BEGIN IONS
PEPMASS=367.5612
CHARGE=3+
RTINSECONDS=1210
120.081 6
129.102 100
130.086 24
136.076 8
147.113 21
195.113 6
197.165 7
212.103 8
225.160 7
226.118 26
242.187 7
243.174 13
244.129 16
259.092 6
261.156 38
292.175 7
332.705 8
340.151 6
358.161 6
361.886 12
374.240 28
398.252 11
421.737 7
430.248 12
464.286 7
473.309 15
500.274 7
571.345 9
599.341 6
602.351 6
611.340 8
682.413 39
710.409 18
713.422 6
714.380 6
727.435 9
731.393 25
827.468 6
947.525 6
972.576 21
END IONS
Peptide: KLKEEVINK, 0.99
Modifications: none
Molecular formula: C49H89N13O15
Precursor error: +1.5 ppm
Explained intensity: 68%
Bond coverage: 8 of 8
Protein: Cilia- and flagella-associated protein 36 (CFAP36, Q96G28)
Neutral mass: 1099.662 Da
Marked peaks:
y1-18	129.102
y2	261.156
y3	374.240
y6	731.393
y1-17	130.086
y8	972.576
y1	147.113
b6-17	710.409
y2-17	244.129
y4	473.309
y7^2	430.248
precursor-17^3	361.886
b6	727.435
b5-17	611.340
internal LKEE	500.274
b2	242.187
b2-17	225.160
y7-17^2	421.737
y5	602.351
internal EEV	358.161
internal EE	259.092
internal EEV-18	340.151

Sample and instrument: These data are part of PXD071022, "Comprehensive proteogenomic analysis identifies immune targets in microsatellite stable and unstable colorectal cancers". Source organism: Homo sapiens. Experimental condition: material: primary tumor tissue (sigmoid colon); clinical group: colon adenocarcinoma; extract: HLA class I peptides (W6/32 immunoprecipitation). Sample preparation did not include digestion with a protease. Instrument for these spectra: Orbitrap Ascend.